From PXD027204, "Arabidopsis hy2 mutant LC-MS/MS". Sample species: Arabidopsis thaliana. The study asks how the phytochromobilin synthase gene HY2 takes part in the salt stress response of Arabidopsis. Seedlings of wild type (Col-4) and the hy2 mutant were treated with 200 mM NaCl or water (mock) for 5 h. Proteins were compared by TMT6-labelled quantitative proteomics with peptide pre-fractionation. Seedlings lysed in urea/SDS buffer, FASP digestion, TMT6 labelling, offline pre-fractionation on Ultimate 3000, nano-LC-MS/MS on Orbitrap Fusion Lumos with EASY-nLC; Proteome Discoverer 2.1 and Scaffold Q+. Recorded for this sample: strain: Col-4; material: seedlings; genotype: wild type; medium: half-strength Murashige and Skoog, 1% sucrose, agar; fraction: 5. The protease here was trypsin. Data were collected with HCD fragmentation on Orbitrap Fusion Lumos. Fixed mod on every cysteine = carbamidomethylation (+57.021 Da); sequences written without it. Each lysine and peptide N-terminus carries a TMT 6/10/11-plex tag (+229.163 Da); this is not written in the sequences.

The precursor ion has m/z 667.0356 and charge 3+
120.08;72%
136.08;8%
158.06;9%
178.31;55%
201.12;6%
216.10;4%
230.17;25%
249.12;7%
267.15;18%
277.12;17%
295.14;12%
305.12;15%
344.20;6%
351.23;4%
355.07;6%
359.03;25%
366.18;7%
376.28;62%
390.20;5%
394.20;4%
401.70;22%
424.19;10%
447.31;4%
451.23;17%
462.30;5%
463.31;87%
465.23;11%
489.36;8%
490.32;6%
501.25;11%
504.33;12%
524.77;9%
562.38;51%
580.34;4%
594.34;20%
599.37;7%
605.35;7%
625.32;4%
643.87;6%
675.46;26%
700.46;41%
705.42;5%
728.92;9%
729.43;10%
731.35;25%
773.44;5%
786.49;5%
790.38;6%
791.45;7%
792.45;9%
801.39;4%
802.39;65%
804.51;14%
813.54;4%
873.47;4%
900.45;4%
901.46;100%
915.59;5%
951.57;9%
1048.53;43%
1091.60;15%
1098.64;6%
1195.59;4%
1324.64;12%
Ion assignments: 376.28 (y1 +K), 463.31 (y2 +S), 562.38 (y3 +V), 675.46 (y4 +L), 804.51 (y5 +E), 951.57 (y6 +F), 1098.64 (y7 +F), 731.35 (b5), 802.39 (b6 +A), 901.46 (b7 +V), 1048.53 (b8 +F), 1195.59 (b9 +F), 1324.64 (b10 +E), 786.49 (y5-H2O), 249.12 (int. FE-CO), 267.15 (int. FF-CO), 277.12 (int. FE), 295.14 (int. FF), 390.20 (int. FEL), 424.19 (int. FFE), 120.08 (immonium F), 230.17 (whole tag)
ID: SQGNDAVFFELVSK
Estimated probability: 99%
Alternatives: none found
Formula: C85[13C]8H145N19[15N]2O27 | Mass error: +1.1 ppm | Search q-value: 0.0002 | Observed mass: 1998.085 Da | Residues whose order the peaks leave open: S1-D5